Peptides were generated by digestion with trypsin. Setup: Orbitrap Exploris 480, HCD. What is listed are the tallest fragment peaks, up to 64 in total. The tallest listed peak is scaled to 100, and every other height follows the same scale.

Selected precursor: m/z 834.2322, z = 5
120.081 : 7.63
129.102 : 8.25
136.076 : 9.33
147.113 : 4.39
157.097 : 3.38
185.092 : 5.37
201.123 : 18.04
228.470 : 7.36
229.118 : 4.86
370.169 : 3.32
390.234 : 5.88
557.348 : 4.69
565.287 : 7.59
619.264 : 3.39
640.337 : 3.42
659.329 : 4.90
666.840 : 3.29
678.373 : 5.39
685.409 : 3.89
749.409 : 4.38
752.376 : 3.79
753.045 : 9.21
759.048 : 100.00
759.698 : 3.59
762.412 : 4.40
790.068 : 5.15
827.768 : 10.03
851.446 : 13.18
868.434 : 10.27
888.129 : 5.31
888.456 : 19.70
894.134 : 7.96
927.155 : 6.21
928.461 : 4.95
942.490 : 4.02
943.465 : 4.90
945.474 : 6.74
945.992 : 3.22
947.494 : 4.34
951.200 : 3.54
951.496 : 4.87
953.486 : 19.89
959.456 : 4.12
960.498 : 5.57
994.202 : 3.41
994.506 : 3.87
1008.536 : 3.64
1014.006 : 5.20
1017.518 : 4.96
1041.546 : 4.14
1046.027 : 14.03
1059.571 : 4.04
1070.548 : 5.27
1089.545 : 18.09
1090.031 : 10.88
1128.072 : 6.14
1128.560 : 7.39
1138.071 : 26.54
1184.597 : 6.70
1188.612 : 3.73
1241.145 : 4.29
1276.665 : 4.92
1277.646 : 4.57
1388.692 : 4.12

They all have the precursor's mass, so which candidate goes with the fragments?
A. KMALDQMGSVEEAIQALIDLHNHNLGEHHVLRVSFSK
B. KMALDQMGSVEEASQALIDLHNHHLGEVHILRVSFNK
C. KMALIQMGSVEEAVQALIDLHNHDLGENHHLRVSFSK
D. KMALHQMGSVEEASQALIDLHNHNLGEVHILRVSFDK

The answer is C. Series b and y, matched ions: 2 for A, 1 for B, 23 for C and 1 for D.

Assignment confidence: confident, 99%
Fragment matches:
imm(F): 120.081
y1-H2O: 129.102
y1: 147.113
b5: 557.348
b12++: 659.329
b6: 685.409
y19+++: 752.376
y13++: 762.412
y20+++: 790.068
y21+++: 827.768
y22+++: 851.446
y15++: 888.456
y23+++: 894.134
y24+++: 927.155
b9-H2O: 942.490
b9-NH3: 943.465
y16++: 945.474
b9: 960.498
y17++: 1014.006
b10-H2O: 1041.546
b10: 1059.571
y18++: 1070.548
y19++: 1128.072
y20++: 1184.597
b11: 1188.612
y21++: 1241.145
y22++: 1276.665
b13: 1388.692